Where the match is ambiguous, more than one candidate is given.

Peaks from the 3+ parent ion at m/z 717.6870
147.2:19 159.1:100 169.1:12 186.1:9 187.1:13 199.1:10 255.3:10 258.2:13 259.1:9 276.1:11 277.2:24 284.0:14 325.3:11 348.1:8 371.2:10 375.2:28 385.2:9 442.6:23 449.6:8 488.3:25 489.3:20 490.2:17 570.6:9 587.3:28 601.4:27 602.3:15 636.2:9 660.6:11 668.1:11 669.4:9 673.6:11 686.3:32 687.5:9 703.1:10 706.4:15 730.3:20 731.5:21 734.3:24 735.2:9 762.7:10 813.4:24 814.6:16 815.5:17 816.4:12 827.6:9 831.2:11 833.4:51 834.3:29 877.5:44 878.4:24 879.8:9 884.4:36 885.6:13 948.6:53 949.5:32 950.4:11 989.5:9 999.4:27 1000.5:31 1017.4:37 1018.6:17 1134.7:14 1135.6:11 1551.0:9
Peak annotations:
159.1 imm(W)
948.6 y8
833.4 b7
877.5 y7
1017.4 b9
949.5 y8 isotope
686.3 b6
375.2 y3
999.4 b9-H2O
601.4 y5
488.3 y4
878.4 y7 isotope
730.3 y6
147.2 y1
815.5 b7-H2O
1018.6 b9 isotope
1134.7 y9
258.2 y2-H2O
169.1 a2
276.1 y2
1135.6 y9 isotope
687.5 b6 isotope
Best candidate: VPTWSDFPSWAM[Oxidation]ELLVEK
Conf.: 99%
Other contenders: none found
Mods: oxidation on M12
Formula: C101H147N21O29S
Monoisotopic mass: 2150.0394 Da
Error: -0.1 ppm
Share of listed intensity explained: 51%
Bond coverage: 11 of 17
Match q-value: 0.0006
Measured neutral mass: 2150.039 Da

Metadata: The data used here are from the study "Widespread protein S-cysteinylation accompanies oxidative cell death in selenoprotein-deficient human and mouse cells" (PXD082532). Species listed for the study: Homo sapiens and Mus musculus. Sample details: extract: in-gel tryptic digest. Proteolysis: trypsin. Mass spectrometer Orbitrap Fusion Lumos, fragmentation HCD. Fragment m/z values are accurate only to about 0.5.